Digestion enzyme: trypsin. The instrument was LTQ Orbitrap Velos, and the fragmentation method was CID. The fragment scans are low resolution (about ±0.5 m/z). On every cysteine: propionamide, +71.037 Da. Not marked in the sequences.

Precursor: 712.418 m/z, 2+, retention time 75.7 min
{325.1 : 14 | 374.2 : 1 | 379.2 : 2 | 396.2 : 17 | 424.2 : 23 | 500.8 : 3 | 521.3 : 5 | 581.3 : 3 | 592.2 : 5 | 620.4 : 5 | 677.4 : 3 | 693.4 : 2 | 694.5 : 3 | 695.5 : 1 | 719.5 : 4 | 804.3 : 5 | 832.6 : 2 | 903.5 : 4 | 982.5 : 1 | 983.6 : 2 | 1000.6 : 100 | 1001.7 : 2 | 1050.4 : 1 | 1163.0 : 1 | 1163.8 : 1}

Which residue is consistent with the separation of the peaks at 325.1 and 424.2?
Here the gap is 99.1, a match for valine (V) with its residue mass of 99.1.

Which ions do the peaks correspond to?
1000.6: y9
424.2: b4
396.2: a4
325.1: b3
804.3: b8
592.2: b6
620.4: y5
719.5: y6
500.8: y9++
677.4: a7
1001.7: y9 13C
374.2: y3

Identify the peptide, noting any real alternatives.
[Gln->pyro-Glu]-QVNVPAIVVFLNK 0.99